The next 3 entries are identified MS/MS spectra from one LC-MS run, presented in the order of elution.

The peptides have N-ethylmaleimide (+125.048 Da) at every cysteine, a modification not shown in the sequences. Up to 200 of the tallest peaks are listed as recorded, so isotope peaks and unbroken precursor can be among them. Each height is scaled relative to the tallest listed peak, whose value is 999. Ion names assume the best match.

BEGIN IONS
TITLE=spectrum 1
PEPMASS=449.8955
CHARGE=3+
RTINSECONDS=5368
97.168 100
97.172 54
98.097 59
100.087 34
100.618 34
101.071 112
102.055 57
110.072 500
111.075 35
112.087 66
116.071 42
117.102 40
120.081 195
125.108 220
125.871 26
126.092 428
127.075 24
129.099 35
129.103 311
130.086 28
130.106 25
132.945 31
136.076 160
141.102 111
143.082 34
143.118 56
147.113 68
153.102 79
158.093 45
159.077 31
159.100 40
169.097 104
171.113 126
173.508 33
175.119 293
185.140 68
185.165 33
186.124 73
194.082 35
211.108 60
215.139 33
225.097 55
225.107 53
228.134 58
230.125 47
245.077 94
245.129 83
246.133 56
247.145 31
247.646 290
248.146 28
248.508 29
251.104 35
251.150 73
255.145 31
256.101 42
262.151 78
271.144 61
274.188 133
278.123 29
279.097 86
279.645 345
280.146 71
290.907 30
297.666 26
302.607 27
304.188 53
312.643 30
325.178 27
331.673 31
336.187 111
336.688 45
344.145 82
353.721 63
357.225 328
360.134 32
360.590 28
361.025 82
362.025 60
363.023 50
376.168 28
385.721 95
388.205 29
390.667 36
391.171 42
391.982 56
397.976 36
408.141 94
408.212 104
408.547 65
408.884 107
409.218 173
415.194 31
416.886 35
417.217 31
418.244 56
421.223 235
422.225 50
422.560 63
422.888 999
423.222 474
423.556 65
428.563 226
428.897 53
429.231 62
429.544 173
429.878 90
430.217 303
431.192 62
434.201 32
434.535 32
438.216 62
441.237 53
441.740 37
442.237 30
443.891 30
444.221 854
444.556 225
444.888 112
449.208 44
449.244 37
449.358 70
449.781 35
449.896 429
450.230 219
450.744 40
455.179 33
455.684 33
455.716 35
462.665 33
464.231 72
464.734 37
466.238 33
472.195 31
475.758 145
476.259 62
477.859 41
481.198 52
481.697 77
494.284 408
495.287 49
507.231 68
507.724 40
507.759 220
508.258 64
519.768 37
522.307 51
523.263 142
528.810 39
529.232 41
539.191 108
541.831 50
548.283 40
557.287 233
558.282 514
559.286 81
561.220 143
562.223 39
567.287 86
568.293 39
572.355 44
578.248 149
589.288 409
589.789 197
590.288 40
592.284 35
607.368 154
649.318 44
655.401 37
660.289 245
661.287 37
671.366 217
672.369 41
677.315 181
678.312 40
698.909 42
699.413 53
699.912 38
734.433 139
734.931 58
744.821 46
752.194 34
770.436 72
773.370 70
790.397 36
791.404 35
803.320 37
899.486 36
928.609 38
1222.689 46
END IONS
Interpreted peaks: 175.119 = y1 +R; 274.188 = y2 +V; 421.223 = y3 +M[+15.9949]; 558.282 = y4 +H; 279.645 = y4(2+); 671.366 = y5 +L; 336.187 = y5(2+); 770.436 = y6 +V; 385.721 = y6(2+); 899.486 = y7 +E; 507.759 = y8(2+) +D; 589.288 = y9(2+) +Y; 171.113 = b1 +[+42.0106]-K; 225.107 = b3(2+) +YD; 578.248 = b4 +E; 677.315 = b5 +V; 790.397 = b6 +L; 464.231 = b7(2+) +H; 158.093 = y1-NH3; 357.225 = y3-CH4SO; 494.284 = y4-CH4SO; 247.646 = y4-CH4SO(2+); 607.368 = y5-CH4SO; 304.188 = y5-CH4SO(2+); 353.721 = y6-CH4SO(2+); 441.237 = y7-H2O(2+); 475.758 = y8-CH4SO(2+); 557.287 = y9-CH4SO(2+); 159.077 = b2-NH3(2+); 431.192 = b3-H2O; 561.220 = b4-NH3; 660.289 = b5-NH3; 773.370 = b6-NH3; 455.716 = b7-NH3(2+); 529.232 = b8-NH3(2+); 143.118 = a1; 649.318 = a5; 428.563 = p-CH4SO(3+); 443.891 = p-H2O(3+); 444.221 = p-NH3(3+); 449.896 = p(3+); 344.145 = int(DEV); 408.141 = int(YDE); 102.055 = imm E; 110.072 = imm H; 112.087 = imm R-NH3; 136.076 = imm Y; 111.075 = imm H isotope; 248.146 = y4-CH4SO(2+) isotope; 280.146 = y4(2+) isotope; 336.688 = y5(2+) isotope; 422.225 = y3 isotope; 428.897 = p-CH4SO(3+) isotope; 429.231 = p-CH4SO(3+) 2nd isotope; 441.740 = y7-H2O(2+) isotope; 444.556 = p-NH3(3+) isotope; 444.888 = p-NH3(3+) 2nd isotope; 450.230 = p(3+) isotope; 464.734 = b7(2+) isotope; 476.259 = y8-CH4SO(2+) isotope; 495.287 = y4-CH4SO isotope; 508.258 = y8(2+) isotope; 559.286 = y4 isotope; 562.223 = b4-NH3 isotope; 589.789 = y9(2+) isotope; 590.288 = y9(2+) 2nd isotope; 661.287 = b5-NH3 isotope; 672.369 = y5 isotope; 678.312 = b5 isotope; 791.404 = b6 isotope
Interpretation: [+42.0106]-KYDEVLHM[+15.9949]VR (strong, 90%)
PTMs: acetylation on the N-terminus and oxidation on M8 | Theoretical neutral mass: 1346.6653 Da | Precursor mass error: -0.4 ppm | Backbone bonds with an ion: 9 of 9 | Organism: Drosophila melanogaster

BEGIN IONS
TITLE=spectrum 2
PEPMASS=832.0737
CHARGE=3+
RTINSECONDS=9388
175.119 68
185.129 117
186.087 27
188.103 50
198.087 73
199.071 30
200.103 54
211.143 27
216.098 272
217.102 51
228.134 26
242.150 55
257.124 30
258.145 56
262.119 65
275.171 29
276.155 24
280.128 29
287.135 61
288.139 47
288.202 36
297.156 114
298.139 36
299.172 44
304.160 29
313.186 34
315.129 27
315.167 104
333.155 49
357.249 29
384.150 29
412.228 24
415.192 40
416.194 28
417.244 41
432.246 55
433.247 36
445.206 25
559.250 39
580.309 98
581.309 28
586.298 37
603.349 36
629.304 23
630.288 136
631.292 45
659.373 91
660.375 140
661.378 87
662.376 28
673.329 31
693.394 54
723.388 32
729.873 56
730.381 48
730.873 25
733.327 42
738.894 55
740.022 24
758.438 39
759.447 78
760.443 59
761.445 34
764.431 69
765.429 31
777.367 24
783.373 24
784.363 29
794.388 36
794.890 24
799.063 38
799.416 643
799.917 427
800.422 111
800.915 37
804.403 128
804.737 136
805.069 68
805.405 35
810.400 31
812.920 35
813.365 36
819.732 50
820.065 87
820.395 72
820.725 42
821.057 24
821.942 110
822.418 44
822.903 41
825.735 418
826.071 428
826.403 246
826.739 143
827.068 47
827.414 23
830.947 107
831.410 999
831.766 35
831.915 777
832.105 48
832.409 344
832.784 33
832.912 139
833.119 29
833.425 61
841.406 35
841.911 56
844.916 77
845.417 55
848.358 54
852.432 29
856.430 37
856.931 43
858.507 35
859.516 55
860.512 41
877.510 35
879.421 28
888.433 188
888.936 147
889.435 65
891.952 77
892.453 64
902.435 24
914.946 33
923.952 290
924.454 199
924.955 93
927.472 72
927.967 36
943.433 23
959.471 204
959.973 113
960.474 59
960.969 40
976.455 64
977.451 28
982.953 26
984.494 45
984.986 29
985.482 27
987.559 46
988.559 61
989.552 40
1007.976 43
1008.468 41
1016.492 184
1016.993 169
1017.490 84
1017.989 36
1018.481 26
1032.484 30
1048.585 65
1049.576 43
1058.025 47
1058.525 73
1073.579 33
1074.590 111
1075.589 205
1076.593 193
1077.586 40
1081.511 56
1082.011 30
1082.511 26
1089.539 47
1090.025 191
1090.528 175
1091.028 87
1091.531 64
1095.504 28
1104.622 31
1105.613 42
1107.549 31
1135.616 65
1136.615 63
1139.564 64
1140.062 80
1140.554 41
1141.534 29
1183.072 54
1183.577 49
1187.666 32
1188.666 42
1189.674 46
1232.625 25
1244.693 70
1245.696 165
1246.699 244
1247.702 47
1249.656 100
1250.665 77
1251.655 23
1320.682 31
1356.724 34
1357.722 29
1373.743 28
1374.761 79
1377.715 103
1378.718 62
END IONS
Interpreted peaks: 275.171 = y2 +QK; 412.228 = y3 +H; 586.298 = y5 +SS; 733.327 = y6 +M[+15.9949]; 848.358 = y7 +D; 976.455 = y8 +K; 1089.539 = y9 +L; 673.329 = y11(2+) +QQ; 729.873 = y12(2+) +L; 794.388 = y13(2+) +E; 844.916 = y14(2+) +T; 888.433 = y15(2+) +S; 923.952 = y16(2+) +A; 959.471 = y17(2+) +A; 1016.492 = y18(2+) +N; 1090.025 = y19(2+) +F; 1139.564 = y20(2+) +V; 1183.072 = y21(2+) +S; 216.098 = b2 +QS; 315.167 = b3 +V; 258.145 = y2-NH3; 784.363 = y7-CH4SO; 812.920 = y14-CH4SO(2+); 856.430 = y15-CH4SO(2+); 879.421 = y15-H2O(2+); 891.952 = y16-CH4SO(2+); 914.946 = y16-H2O(2+); 927.472 = y17-CH4SO(2+); 984.494 = y18-CH4SO(2+); 1007.976 = y18-NH3(2+); 1058.025 = y19-CH4SO(2+); 1081.511 = y19-NH3(2+); 198.087 = b2-H2O; 199.071 = b2-NH3; 297.156 = b3-H2O; 298.139 = b3-NH3; 445.206 = b4-NH3; 559.250 = b5-NH3; 629.304 = b6-H2O; 630.288 = b6-NH3; 1032.484 = b19-H2O(2+); 188.103 = a2; 825.735 = p-H2O(3+); 257.124 = int(NAA); 333.155 = int(FNA); 217.102 = b2 isotope; 631.292 = b6-NH3 isotope; 730.381 = y12(2+) isotope; 794.890 = y13(2+) isotope; 826.071 = p-H2O(3+) isotope; 826.403 = p-H2O(3+) 2nd isotope; 826.739 = p-H2O(3+) 3rd isotope; 845.417 = y14(2+) isotope; 856.931 = y15-CH4SO(2+) isotope; 888.936 = y15(2+) isotope; 889.435 = y15(2+) 2nd isotope; 892.453 = y16-CH4SO(2+) isotope; 924.454 = y16(2+) isotope; 924.955 = y16(2+) 2nd isotope; 927.967 = y17-CH4SO(2+) isotope; 959.973 = y17(2+) isotope; 960.474 = y17(2+) 2nd isotope; 960.969 = y17(2+) 3rd isotope; 977.451 = y8 isotope; 984.986 = y18-CH4SO(2+) isotope; 985.482 = y18-CH4SO(2+) 2nd isotope; 1016.993 = y18(2+) isotope; 1017.490 = y18(2+) 2nd isotope; 1017.989 = y18(2+) 3rd isotope; 1058.525 = y19-CH4SO(2+) isotope; 1082.011 = y19-NH3(2+) isotope; 1082.511 = y19-NH3(2+) 2nd isotope; 1090.528 = y19(2+) isotope; 1091.028 = y19(2+) 2nd isotope; 1091.531 = y19(2+) 3rd isotope; 1140.062 = y20(2+) isotope; 1140.554 = y20(2+) 2nd isotope; 1183.577 = y21(2+) isotope
Interpretation: QSVFNAASTELQQLKDM[+15.9949]SSHQK isolated at M+1 (very strong, 99%)
PTMs: oxidation on M17 | Theoretical neutral mass: 2492.1966 Da | Backbone bonds with an ion: 18 of 21 | Organism: Drosophila melanogaster

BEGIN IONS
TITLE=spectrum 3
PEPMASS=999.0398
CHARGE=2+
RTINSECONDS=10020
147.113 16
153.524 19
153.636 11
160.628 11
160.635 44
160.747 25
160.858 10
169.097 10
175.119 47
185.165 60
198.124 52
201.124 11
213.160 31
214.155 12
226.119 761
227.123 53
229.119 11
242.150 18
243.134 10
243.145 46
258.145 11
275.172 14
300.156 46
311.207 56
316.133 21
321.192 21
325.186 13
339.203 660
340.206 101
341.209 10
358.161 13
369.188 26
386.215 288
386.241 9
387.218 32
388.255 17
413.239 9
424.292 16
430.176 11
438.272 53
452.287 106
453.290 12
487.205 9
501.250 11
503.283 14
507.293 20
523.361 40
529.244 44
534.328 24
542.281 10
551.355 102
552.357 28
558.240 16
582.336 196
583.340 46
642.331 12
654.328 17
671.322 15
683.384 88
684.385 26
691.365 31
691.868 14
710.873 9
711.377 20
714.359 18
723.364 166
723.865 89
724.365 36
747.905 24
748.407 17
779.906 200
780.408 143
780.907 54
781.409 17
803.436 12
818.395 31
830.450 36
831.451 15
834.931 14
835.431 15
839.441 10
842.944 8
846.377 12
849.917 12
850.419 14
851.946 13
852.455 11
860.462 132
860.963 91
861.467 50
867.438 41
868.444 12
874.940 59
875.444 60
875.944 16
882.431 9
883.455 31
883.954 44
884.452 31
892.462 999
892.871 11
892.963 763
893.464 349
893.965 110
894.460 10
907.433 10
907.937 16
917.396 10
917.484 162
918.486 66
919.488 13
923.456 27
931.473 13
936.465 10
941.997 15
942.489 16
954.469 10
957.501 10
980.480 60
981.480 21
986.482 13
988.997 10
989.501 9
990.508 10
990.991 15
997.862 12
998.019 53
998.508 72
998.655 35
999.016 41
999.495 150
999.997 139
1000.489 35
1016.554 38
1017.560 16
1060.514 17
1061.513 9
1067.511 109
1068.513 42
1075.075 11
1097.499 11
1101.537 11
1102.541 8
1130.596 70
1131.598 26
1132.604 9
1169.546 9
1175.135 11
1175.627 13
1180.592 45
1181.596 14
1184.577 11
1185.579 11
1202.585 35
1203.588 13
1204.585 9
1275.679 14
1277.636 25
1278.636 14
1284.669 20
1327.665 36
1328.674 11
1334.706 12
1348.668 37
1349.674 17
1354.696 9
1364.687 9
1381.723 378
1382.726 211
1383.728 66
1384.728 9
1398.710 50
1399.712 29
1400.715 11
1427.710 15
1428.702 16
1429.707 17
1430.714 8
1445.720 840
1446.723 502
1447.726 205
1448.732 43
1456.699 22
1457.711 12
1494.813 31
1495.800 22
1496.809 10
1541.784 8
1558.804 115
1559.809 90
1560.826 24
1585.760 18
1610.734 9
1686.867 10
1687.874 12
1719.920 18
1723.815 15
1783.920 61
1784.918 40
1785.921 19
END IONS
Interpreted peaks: 175.119 = y1 +R; 386.215 = y3 +PN; 582.336 = y5 +PV; 683.384 = y6 +T; 830.450 = y7 +F; 917.484 = y8 +S; 1016.554 = y9 +V; 1130.596 = y10 +N; 1277.636 = y11 +M[+15.9949]; 1348.668 = y12 +A; 1445.720 = y13 +P; 723.364 = y13(2+); 1558.804 = y14 +L; 779.906 = y14(2+); 1686.867 = y15 +Q; 1783.920 = y16 +P; 892.462 = y16(2+); 941.997 = y17(2+) +V; 213.160 = b2 +LV; 438.272 = b4 +PQ; 551.355 = b5 +L; 369.188 = y3-NH3; 1284.669 = y12-CH4SO; 1381.723 = y13-CH4SO; 1427.710 = y13-H2O; 1428.702 = y13-NH3; 691.365 = y13-CH4SO(2+); 714.359 = y13-H2O(2+); 1494.813 = y14-CH4SO; 1541.784 = y14-NH3; 747.905 = y14-CH4SO(2+); 834.931 = y15-H2O(2+); 1719.920 = y16-CH4SO; 860.462 = y16-CH4SO(2+); 883.455 = y16-H2O(2+); 883.954 = y16-NH3(2+); 534.328 = b5-NH3; 185.165 = a2; 523.361 = a5; 169.097 = int(PA); 198.124 = int(PQ-CO); 214.155 = int(QL-CO); 226.119 = int(PQ); 242.150 = int(QL); 316.133 = int(PAM[+15.9949]); 325.186 = int(VPQ); 339.203 = int(PQL); 430.176 = int(PAM[+15.9949]N); 507.293 = int(PQLPA); 529.244 = int(PAM[+15.9949]NV); 654.328 = int(PQLPAM[+15.9949]); 227.123 = int(PQ) isotope; 340.206 = int(PQL) isotope; 341.209 = int(PQL) 2nd isotope; 387.218 = y3 isotope; 552.357 = b5 isotope; 583.340 = y5 isotope; 684.385 = y6 isotope; 691.868 = y13-CH4SO(2+) isotope; 723.865 = y13(2+) isotope; 724.365 = y13(2+) 2nd isotope; 748.407 = y14-CH4SO(2+) isotope; 780.408 = y14(2+) isotope; 780.907 = y14(2+) 2nd isotope; 781.409 = y14(2+) 3rd isotope; 831.451 = y7 isotope; 835.431 = y15-H2O(2+) isotope; 860.963 = y16-CH4SO(2+) isotope; 861.467 = y16-CH4SO(2+) 2nd isotope; 884.452 = y16-NH3(2+) isotope; 892.963 = y16(2+) isotope; 893.464 = y16(2+) 2nd isotope; 893.965 = y16(2+) 3rd isotope; 918.486 = y8 isotope; 919.488 = y8 2nd isotope; 1017.560 = y9 isotope; 1131.598 = y10 isotope; 1132.604 = y10 2nd isotope; 1278.636 = y11 isotope; 1349.674 = y12 isotope; 1382.726 = y13-CH4SO isotope; 1383.728 = y13-CH4SO 2nd isotope; 1384.728 = y13-CH4SO 3rd isotope; 1429.707 = y13-NH3 isotope; 1430.714 = y13-NH3 2nd isotope; 1446.723 = y13 isotope; 1447.726 = y13 2nd isotope; 1448.732 = y13 3rd isotope; 1559.809 = y14 isotope; 1687.874 = y15 isotope; 1784.918 = y16 isotope; 1785.921 = y16 2nd isotope
Interpretation: LVPQLPAM[+15.9949]NVSFTPVPNR isolated at M+1 (very strong, 99%)
PTMs: oxidation on M8 | Theoretical neutral mass: 1995.0612 Da | Backbone bonds with an ion: 15 of 17

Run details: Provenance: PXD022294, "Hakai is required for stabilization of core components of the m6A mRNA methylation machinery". Sample organism: Drosophila melanogaster. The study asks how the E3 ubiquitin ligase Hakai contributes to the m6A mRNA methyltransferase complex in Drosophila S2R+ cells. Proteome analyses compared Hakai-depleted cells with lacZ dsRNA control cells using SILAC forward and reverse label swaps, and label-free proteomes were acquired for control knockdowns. S2R+ cells depleted by dsRNA over 6 days, MG132 for 6 h before RIPA lysis; SILAC heavy/light lysates mixed 1:1, in-gel trypsin digestion, C18 StageTips; LC-MS/MS on Q Exactive Plus, MaxQuant quantification. Sample details: strain: S2R+; material: cells; genotype: control knockdown (lacZ dsRNA). The proteins underwent trypsin digestion. Fragmentation by HCD; spectra measured on Q Exactive Plus.